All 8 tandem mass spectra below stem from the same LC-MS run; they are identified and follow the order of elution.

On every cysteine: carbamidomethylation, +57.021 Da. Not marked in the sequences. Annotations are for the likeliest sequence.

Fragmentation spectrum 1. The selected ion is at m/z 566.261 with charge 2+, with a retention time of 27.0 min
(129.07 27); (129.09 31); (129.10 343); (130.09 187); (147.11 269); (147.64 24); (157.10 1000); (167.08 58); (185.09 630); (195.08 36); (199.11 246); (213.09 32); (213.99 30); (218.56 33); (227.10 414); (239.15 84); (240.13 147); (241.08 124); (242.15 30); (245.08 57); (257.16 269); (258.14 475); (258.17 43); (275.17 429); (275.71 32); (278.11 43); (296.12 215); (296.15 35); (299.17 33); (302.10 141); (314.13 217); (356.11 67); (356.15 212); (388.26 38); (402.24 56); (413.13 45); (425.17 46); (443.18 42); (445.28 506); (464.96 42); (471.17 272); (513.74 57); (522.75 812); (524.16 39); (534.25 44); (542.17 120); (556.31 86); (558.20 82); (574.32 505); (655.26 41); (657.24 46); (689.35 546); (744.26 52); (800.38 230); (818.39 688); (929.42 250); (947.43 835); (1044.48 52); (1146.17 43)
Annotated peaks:
y1 +K: 147.11
y2 +Q: 275.17
y3 +I: 388.26
y4 +G: 445.28
y5 +E: 574.32
y6 +D: 689.35
y7 +E: 818.39
y8 +E: 947.43
y9 +P: 1044.48
y9++: 522.75
b2 +SP: 185.09
b3 +E: 314.13
b4 +E: 443.18
b5 +D: 558.20
b7 +EG: 744.26
y1-H2O: 129.10
y1-NH3: 130.09
y2-H2O: 257.16
y2-NH3: 258.14
y5-H2O: 556.31
y7-H2O: 800.38
y8-H2O: 929.42
y9-H2O++: 513.74
b2-H2O: 167.08
b3-H2O: 296.12
b4-H2O: 425.17
a2: 157.10
int. PE-CO: 199.11
int. PE: 227.10
int. IQ: 242.15
int. ED: 245.08
int. GIQ: 299.17
int. DEG: 302.10
int. PEE: 356.15
int. PEED: 471.17
int. PEEDEG: 657.24
Sequences that fit:
  SPEEDEGIQK - high
Modified residues: none | Explained intensity: 90% | Bond coverage: 9 of 9 | Measured neutral mass: 1130.507 Da

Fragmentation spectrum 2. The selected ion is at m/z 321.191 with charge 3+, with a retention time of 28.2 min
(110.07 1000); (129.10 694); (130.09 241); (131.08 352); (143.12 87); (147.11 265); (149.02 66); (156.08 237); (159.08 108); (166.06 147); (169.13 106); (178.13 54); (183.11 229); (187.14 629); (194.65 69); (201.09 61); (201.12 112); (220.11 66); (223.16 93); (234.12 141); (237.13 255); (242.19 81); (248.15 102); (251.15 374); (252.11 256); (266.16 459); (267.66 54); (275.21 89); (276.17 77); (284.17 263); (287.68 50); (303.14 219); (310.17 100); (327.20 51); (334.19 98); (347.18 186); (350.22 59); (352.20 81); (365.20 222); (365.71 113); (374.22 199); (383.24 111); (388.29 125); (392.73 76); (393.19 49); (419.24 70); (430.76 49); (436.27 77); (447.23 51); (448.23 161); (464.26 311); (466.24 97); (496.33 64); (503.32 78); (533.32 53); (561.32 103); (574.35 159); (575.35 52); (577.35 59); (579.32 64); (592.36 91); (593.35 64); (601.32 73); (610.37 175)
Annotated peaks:
y1 +K: 147.11
y2 +H: 284.17
y3 +V: 383.24
y4 +L: 496.33
y5 +N: 610.37
y6++ +H: 374.22
y7++ +L: 430.76
b3 +TLH: 352.20
b4 +N: 466.24
b5 +L: 579.32
y1-H2O: 129.10
y1-NH3: 130.09
y2-H2O: 266.16
b3-H2O: 334.19
b4-H2O: 448.23
b5-H2O: 561.32
a2: 187.14
int. NLV: 327.20
int. LVH: 350.22
int. HNLV: 464.26
imm(H): 110.07
Sequences that fit:
  TLHNLVHK - high
Modified residues: none | Explained intensity: 50% | Bond coverage: 7 of 7 | Measured neutral mass: 960.551 Da

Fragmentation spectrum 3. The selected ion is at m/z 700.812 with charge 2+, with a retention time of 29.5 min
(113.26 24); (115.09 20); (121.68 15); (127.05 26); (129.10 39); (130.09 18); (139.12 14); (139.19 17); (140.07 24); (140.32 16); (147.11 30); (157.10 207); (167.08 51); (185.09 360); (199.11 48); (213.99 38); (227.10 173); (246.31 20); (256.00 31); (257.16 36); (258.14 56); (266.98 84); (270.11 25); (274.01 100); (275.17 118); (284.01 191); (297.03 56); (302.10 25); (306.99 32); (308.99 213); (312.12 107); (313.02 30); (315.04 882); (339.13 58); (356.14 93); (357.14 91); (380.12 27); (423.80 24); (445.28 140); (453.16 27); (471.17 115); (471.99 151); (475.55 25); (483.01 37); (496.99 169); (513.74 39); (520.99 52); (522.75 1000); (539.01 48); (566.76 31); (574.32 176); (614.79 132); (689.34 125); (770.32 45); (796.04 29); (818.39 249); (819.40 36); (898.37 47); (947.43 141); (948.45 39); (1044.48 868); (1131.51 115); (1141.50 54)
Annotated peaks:
y1 +K: 147.11
y2 +Q: 275.17
y4 +GI: 445.28
y5 +E: 574.32
y6 +D: 689.34
y7 +E: 818.39
y8 +E: 947.43
y9 +P: 1044.48
y9++: 522.75
y10 +S: 1131.51
y11++ +P: 614.79
b3 +GDP: 270.11
b4 +S: 357.14
y1-H2O: 129.10
y1-NH3: 130.09
y2-H2O: 257.16
y2-NH3: 258.14
y9-H2O++: 513.74
b4-H2O: 339.13
int. PS-CO: 157.10
int. PS-H2O: 167.08
int. PS: 185.09
int. PE-CO: 199.11
int. PE: 227.10
int. DEG: 302.10
int. PEE: 356.14
int. PEED: 471.17
Sequences that fit:
  GDPSPEEDEGIQK - high
Modified residues: none | Explained intensity: 62% | Bond coverage: 10 of 12 | Measured neutral mass: 1399.609 Da

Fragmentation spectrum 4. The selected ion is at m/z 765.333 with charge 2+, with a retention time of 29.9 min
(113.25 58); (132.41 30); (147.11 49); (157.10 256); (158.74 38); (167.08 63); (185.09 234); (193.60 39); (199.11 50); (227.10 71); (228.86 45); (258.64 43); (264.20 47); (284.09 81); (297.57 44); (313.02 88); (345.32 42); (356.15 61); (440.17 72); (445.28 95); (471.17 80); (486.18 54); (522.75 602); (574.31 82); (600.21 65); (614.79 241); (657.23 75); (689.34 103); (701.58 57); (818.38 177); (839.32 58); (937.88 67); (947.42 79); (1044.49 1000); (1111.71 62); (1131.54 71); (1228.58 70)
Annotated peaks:
y1 +K: 147.11
y4 +GIQ: 445.28
y5 +E: 574.31
y6 +D: 689.34
y7 +E: 818.38
y8 +E: 947.42
y9 +P: 1044.49
y9++: 522.75
y11 +PS: 1228.58
y11++: 614.79
b5: 486.18
b3-H2O: 284.09
int. PS-CO: 157.10
int. PS-H2O: 167.08
int. PS: 185.09
int. PE-CO: 199.11
int. PE: 227.10
int. PEE: 356.15
int. PEED: 471.17
int. PEEDE: 600.21
int. PEEDEG: 657.23
Sequences that fit:
  EGDPSPEEDEGIQK - high
Modified residues: none | Explained intensity: 81% | Bond coverage: 8 of 13 | Measured neutral mass: 1528.651 Da

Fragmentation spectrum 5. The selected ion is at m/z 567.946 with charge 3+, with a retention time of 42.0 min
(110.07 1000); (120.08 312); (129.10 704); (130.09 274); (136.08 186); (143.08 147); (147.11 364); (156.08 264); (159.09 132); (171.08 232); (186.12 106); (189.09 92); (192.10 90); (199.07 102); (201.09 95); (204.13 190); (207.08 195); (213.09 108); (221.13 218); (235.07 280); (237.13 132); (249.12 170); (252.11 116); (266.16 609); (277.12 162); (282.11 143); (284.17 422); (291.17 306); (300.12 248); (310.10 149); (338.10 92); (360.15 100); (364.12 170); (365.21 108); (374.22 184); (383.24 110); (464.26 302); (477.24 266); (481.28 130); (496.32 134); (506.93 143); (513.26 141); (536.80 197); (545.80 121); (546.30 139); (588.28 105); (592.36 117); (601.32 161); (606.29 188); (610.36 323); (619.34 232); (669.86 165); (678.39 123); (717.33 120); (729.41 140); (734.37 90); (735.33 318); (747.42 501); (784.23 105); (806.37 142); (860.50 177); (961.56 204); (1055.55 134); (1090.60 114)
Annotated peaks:
y1 +K: 147.11
y2 +H: 284.17
y3 +V: 383.24
y4 +L: 496.32
y5 +N: 610.36
y6 +H: 747.42
y6++: 374.22
y7 +L: 860.50
y8 +T: 961.56
y8++: 481.28
y9 +E: 1090.60
y9++: 545.80
y10++ +F: 619.34
y11++ +T: 669.86
b2 +M(+15.99)S: 235.07
b3 +E: 364.12
y1-H2O: 129.10
y1-NH3: 130.09
y2-H2O: 266.16
y9-H2O++: 536.80
b2-CH4SO: 171.08
b3-CH4SO: 300.12
a2: 207.08
int. TF-CO: 221.13
int. VH: 237.13
int. TF: 249.12
int. HN: 252.11
int. FE: 277.12
int. HNLV: 464.26
imm(H): 110.07
imm(F): 120.08
y9++ M+1: 546.30
Sequences that fit:
  M(+15.99)SETFETLHNLVHK - high
Modified residues: oxidation on M1 | Explained intensity: 65% | Bond coverage: 12 of 13 | Measured neutral mass: 1700.816 Da

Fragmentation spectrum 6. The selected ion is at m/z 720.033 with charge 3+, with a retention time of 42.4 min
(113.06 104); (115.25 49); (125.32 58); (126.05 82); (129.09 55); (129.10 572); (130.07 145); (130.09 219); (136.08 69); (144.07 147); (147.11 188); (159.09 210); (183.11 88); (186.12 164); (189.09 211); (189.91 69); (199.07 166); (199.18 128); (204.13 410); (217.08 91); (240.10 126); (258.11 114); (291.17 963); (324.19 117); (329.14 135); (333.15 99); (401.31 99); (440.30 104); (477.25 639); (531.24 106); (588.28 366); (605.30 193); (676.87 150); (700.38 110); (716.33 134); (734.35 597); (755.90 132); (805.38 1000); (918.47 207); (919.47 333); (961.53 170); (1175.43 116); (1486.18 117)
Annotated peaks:
y1 +K: 147.11
y2 +G: 204.13
y3 +S: 291.17
y4 +W: 477.25
y5 +Q: 605.30
y6 +E: 734.35
y7 +A: 805.38
y8 +L: 918.47
y1-H2O: 129.10
y1-NH3: 130.09
y2-H2O: 186.12
y5-NH3: 588.28
y6-H2O: 716.33
y9-NH3++: 531.24
int. TS: 189.09
int. DT-H2O: 199.07
int. DT: 217.08
int. EQ-H2O: 240.10
int. EQ: 258.11
int. AEQ: 329.14
imm(W): 159.09
Sequences that fit:
  NHVLKGKDTSCLAEQWSGK - fairly high
Modified residues: only the fixed ones | Explained intensity: 73% | Bond coverage: 8 of 18 | Measured neutral mass: 2157.077 Da

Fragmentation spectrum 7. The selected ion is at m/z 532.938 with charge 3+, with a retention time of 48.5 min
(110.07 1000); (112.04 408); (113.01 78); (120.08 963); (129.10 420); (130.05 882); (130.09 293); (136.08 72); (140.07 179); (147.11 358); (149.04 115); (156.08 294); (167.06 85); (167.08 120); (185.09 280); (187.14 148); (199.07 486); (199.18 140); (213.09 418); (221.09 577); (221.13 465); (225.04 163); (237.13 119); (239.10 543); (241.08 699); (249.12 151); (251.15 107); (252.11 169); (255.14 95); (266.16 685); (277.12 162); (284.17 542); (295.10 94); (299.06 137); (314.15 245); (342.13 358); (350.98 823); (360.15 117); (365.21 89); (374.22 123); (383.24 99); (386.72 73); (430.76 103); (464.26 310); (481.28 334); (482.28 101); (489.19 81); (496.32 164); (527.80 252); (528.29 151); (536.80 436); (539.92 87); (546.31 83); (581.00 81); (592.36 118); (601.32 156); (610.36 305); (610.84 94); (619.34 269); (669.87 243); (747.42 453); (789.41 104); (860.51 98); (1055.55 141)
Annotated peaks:
y1 +K: 147.11
y2 +H: 284.17
y3 +V: 383.24
y4 +L: 496.32
y5 +N: 610.36
y6 +H: 747.42
y6++: 374.22
y7 +L: 860.51
y7++: 430.76
y8++ +T: 481.28
y10++ +FE: 619.34
y11++ +T: 669.87
b1 +(+42.01)-S: 130.05
y1-H2O: 129.10
y1-NH3: 130.09
y2-H2O: 266.16
y9-H2O++: 536.80
b2-H2O: 241.08
b3-H2O: 342.13
b4-H2O: 489.19
int. TF-CO: 221.13
int. VH: 237.13
int. TF: 249.12
int. LH: 251.15
int. HN: 252.11
int. FE: 277.12
int. HNLV: 464.26
imm(H): 110.07
imm(F): 120.08
Sequences that fit:
  (+42.01)-SETFETLHNLVHK - high
Modified residues: acetylation on the N-terminus | Explained intensity: 59% | Bond coverage: 11 of 12 | Measured neutral mass: 1595.792 Da

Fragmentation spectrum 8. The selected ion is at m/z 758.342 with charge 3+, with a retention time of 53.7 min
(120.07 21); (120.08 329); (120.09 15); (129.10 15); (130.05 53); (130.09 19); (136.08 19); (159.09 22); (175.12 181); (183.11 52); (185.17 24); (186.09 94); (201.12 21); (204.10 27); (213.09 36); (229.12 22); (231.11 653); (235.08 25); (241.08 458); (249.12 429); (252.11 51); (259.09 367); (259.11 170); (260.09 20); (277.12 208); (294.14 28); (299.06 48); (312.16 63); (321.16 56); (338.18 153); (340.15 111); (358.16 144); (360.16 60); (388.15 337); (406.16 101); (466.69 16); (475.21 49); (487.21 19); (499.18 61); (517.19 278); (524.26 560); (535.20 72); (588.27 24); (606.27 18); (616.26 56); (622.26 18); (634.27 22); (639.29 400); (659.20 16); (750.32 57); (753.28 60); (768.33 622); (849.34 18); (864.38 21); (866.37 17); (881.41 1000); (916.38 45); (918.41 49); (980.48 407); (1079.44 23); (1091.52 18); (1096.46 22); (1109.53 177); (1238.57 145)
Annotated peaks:
y1 +R: 175.12
y2 +Y: 338.18
y3 +W: 524.26
y4 +D: 639.29
y5 +E: 768.33
y6 +I: 881.41
y7 +V: 980.48
y8 +E: 1109.53
y9 +E: 1238.57
y2-NH3: 321.16
y4-NH3: 622.26
y5-H2O: 750.32
y6-NH3: 864.38
y8-H2O: 1091.52
int. VE-CO: 201.12
int. VE: 229.12
int. EE-H2O: 241.08
int. EF-CO: 249.12
int. EE: 259.09
int. EF: 277.12
int. VEE-H2O: 340.15
int. VEE: 358.16
int. EEF-H2O: 388.15
int. EEF: 406.16
int. EEFE: 535.20
imm(F): 120.08
imm(Y): 136.08
imm(W): 159.09
Sequences that fit:
  (+43.01)-CDVLVEEFEEVIEDWYR - high
Modified residues: carbamylation on the N-terminus | Explained intensity: 74% | Bond coverage: 9 of 16 | Measured neutral mass: 2272.004 Da

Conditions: The analysed material came from Homo sapiens. For these spectra the fragmentation method was HCD.